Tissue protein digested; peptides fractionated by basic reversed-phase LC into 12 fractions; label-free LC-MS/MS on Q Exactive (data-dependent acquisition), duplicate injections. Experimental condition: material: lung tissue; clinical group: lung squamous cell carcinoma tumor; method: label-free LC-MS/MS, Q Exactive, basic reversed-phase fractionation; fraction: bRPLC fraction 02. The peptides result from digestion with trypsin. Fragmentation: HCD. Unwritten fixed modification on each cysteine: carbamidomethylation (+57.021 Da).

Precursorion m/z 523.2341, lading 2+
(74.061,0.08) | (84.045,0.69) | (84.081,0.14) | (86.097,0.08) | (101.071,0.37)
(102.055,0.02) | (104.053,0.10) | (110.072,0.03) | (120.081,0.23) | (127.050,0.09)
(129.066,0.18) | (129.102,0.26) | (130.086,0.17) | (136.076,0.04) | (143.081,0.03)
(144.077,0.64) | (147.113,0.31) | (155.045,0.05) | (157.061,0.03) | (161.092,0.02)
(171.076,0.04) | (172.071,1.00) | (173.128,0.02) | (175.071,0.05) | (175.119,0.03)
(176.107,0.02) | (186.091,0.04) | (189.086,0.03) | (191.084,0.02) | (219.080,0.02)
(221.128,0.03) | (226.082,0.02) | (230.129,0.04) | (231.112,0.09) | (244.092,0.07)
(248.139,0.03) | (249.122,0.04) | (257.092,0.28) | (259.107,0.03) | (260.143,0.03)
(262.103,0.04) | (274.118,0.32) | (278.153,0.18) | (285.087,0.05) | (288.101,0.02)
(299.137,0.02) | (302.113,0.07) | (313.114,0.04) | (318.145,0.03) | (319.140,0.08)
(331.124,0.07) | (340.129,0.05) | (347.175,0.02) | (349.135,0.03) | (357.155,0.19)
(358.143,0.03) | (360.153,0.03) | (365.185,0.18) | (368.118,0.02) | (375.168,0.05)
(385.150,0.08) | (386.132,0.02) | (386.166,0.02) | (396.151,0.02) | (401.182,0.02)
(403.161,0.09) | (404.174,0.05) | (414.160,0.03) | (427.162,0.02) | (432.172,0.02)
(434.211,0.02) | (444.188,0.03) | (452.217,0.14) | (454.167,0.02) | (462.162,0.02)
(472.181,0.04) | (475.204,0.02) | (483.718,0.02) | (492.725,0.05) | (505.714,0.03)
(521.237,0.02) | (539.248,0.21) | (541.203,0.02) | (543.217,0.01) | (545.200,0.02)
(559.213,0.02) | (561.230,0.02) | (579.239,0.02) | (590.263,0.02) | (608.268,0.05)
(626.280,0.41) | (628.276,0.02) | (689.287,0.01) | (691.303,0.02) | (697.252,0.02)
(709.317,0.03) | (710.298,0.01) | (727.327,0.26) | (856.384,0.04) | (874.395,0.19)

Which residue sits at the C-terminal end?
It is lysine (K).

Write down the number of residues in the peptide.
A total of 9 residues.

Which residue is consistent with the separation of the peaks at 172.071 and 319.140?
The distance between the peaks is 147.069, which fits the residue mass of phenylalanine (F), 147.068.

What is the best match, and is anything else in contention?
[+43.0058]-QFTSSSSMK [very high]

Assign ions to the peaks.
imm T (74.06), imm Q-NH3 (84.05), imm K-NH3 (84.08), imm Q (101.07), imm M (104.05), imm F (120.08), y1-H2O (129.10), y1-NH3 (130.09), a1 (144.08), y1 (147.11), int(SS-H2O) (157.06), int(TS-CO) (161.09), int(TS-H2O) (171.08), b1 (172.07), int(SS) (175.07), int(TS) (189.09), int(SM-CO) (191.08), int(SM) (219.08), int(FT-CO) (221.13), int(FT-H2O) (231.11), int(SSS-H2O) (244.09), int(FT) (249.12), y2-H2O (260.14), int(SSS) (262.10), y2 (278.15), b2-NH3 (302.11), b2 (319.14), y3-H2O (347.18), int(SSSS) (349.14), y3 (365.19), b3-NH3 (403.16), y4 (452.22), y5-H2O (521.24), y5 (539.25), y6-H2O (608.27), y6 (626.28), y7-H2O (709.32), y7-NH3 (710.30), y7 (727.33), y8-H2O (856.38), y8 (874.40)